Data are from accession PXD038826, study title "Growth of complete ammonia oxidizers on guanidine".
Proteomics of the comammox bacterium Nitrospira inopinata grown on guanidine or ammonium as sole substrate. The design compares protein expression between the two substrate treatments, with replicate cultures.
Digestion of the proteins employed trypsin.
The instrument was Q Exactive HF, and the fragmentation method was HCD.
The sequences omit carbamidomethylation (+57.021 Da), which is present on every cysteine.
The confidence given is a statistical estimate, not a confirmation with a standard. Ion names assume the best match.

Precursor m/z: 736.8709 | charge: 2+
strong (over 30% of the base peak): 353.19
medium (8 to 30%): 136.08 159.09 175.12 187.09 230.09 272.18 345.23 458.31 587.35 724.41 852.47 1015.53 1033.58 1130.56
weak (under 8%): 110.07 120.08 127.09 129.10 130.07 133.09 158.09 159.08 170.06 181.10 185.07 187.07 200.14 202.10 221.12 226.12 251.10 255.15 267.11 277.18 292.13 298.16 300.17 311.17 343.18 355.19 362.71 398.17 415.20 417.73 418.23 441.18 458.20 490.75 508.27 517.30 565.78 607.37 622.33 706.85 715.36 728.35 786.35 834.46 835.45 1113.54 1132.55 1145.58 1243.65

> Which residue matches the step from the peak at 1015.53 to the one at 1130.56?
The gap is 115.03, which matches aspartate (D), residue mass 115.03.

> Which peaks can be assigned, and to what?
175.12 (y1 +R), 345.23 (y3 +GL), 458.31 (y4 +I), 587.35 (y5 +E), 724.41 (y6 +H), 362.71 (y6^2), 852.47 (y7 +Q), 1015.53 (y8 +Y), 508.27 (y8^2), 1130.56 (y9 +D), 565.78 (y9^2), 1243.65 (y10 +L), 622.33 (y10^2), 230.09 (b1 +(carb)-W), 343.18 (b2 +L), 458.20 (b3 +D), 158.09 (y1-NH3), 834.46 (y7-H2O), 835.45 (y7-NH3), 417.73 (y7-H2O^2), 418.23 (y7-NH3^2), 1113.54 (y9-NH3), 202.10 (a1), 728.35 (parent-NH3^2), 267.11 (int. HE), 292.13 (int. YQ), 110.07 (immonium H), 136.08 (immonium Y), 159.09 (immonium W)

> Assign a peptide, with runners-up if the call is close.
(carb)-WLDYQHEIGLR (highly likely, 85%)

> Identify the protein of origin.
Protogloblin ApPgb (NITINOP_1476, A0A0S4KPT6), residues 110 to 120.